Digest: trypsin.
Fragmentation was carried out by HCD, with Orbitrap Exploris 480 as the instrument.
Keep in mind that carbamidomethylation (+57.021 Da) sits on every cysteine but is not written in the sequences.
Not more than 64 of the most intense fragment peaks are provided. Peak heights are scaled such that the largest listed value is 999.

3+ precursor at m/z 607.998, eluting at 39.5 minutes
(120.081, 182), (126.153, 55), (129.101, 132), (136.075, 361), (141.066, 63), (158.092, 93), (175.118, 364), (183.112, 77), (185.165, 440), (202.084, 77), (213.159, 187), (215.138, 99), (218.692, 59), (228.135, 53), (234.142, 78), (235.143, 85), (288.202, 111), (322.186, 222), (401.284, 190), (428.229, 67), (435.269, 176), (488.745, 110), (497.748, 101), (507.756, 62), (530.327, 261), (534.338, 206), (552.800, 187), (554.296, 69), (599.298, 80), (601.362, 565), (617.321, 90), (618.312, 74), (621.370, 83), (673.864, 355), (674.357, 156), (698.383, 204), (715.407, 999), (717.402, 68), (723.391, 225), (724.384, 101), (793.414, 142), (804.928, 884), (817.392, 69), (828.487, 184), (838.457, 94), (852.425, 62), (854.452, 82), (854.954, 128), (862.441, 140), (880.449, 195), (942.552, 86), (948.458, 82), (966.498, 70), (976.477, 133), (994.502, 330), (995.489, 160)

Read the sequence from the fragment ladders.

With a charge of 3+, the precursor at m/z 607.998 amounts to 1820.972 Da as a neutral molecule.

Take water plus a proton (19.018) as the start and read the y series from the C-terminus:
y1 175.118: +156.100 = R
y2 288.202: +113.084 = L/I
y3 401.284: +113.082 = L/I
y4 530.327: +129.043 = E
y5 601.362: +71.035 = A
y6 715.407: +114.045 = N
y7 828.487: +113.080 = L/I
From the final y ion to the full peptide (MH+): 993.49 = a gap of unknown composition

b ladder (N-terminus first), start = proton (1.007):
b? 322.186: +321.179 = a gap of unknown composition
b? 435.269: +113.083 = L/I
b? 534.338: +99.069 = V
b? 621.370: +87.032 = S
b? 793.414: +172.044 = a gap consistent with D + G
b? 880.449: +87.035 = S
b? 994.502: +114.053 = N

The steps fix [321.179]LVS[172.044]SNLNAELLR, where a mass stands for residues that they leave open. I and L are not distinguished.

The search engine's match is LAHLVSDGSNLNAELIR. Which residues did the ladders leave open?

The gap of 321.179 is LAH, calculated 321.180.
The gap of 172.044 is DG, calculated 172.048.
Calculated mass 1820.974 Da; observed 1820.972 Da.

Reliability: 0.99
Assigned peaks: y6 (715.41); y5 (601.36); internal LV-CO (185.17); y1 (175.12); b10 (994.50); y4 (530.33); b3 (322.19); b5 (534.34); y6-NH3 (698.38); b9 (880.45); y3 (401.28); internal LV (213.16); y7 (828.49); b4 (435.27); b8 (793.41); b9-H2O (862.44); b10-H2O (976.48); y16^2 (854.95); y2 (288.20); b10-H2O^2 (488.75); b10^2 (497.75); y1-NH3 (158.09); b6 (621.37); a10 (966.50); b11^2 (554.30); internal NL (228.14)